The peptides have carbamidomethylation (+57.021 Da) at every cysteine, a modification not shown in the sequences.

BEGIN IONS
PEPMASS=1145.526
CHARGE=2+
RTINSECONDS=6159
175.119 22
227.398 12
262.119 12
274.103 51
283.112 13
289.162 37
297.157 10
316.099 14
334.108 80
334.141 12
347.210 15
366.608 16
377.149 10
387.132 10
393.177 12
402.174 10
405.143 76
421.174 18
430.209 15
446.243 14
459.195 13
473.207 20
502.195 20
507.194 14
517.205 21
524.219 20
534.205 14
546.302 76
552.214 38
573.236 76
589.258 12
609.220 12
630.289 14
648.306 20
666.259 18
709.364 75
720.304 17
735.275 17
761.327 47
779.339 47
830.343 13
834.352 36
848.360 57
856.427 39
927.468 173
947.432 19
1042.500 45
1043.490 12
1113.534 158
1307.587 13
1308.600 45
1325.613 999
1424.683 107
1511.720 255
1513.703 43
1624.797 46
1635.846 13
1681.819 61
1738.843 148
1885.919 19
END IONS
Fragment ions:
- y1, 175.119
- y2, 289.162
- y5, 546.302
- y6, 709.364
- y7, 856.427
- y8, 927.468
- y9, 1042.500
- y10, 1113.534
- y12, 1325.613
- y13, 1424.683
- y14, 1511.720
- y15, 1624.797
- y16, 1681.819
- y17, 1738.843
- y18, 1885.919
- b3, 334.108
- b4, 405.143
- b5, 552.214
- b7, 666.259
- b8, 779.339
- y12-NH3, 1308.600
- b3-H2O, 316.099
- b4-H2O, 387.132
- b5-H2O, 534.205
- b8-H2O, 761.327
- b9-H2O, 848.360
- b10-H2O, 947.432
- a4, 377.149
- a5, 524.219
- internal-FGG, 262.119
- internal-SDA, 274.103
- internal-DAF, 334.141
- internal-SDAF, 421.174
Sequences that fit:
#1 MSDAFGGLSVPDADAFYGTVNR (0.99)
Modifications: none; Calculated monoisotopic mass: 2289.0372 Da; Intensity explained: 85%; From protein: Metal-dependent carboxypeptidase (Pden_3700, A1B8C3); Protein positions: 309-330; Species: Paracoccus denitrificans; Precursor neutral mass: 2289.037 Da; Order taken from the database: M1-D3, P11-D12, G18-V20

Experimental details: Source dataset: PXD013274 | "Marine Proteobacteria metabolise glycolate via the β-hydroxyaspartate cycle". Sample organism: Paracoccus denitrificans PD1222. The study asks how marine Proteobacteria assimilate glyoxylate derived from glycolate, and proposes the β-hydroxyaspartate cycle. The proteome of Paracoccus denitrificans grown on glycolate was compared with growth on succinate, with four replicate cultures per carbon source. The digest was prepared with trypsin. The spectra were recorded on Q Exactive.